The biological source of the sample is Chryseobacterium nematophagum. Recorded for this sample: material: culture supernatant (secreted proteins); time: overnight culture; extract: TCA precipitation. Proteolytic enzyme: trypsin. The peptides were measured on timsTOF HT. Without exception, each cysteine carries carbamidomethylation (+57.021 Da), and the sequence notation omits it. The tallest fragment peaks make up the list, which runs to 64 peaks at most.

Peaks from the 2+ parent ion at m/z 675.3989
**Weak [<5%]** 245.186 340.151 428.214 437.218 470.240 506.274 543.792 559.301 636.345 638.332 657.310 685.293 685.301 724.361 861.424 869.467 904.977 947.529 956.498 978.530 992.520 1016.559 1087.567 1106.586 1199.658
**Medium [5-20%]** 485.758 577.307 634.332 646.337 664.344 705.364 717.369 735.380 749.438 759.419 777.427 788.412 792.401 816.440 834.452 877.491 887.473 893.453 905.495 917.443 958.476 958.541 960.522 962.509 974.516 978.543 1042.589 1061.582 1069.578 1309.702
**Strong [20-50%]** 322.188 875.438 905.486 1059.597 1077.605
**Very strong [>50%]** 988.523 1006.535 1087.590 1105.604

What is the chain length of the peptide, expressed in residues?
Length: 13 residues.

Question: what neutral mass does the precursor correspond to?
(m/z − 1.00728) × 2 = 1348.783 Da.

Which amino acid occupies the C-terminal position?
Leucine or isoleucine, i.e. L/I.

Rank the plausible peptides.
LSAPAHSIQTVIL (high, 90%); or LSAPHASIQTVIL (very low, 10%)

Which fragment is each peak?
245.19 y2
506.27 internal-PAHSI
559.30 b6-H2O
577.31 b6
634.33 internal-PAHSIQ
636.35 a7
646.34 b7-H2O
664.34 b7
749.44 a8
759.42 b8-H2O
777.43 b8
877.49 a9
887.47 b9-H2O
905.49 b9
978.54 a10
988.52 b10-H2O
1006.54 b10
1077.61 a11
1087.59 b11-H2O
1105.60 b11

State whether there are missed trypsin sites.
No site was missed.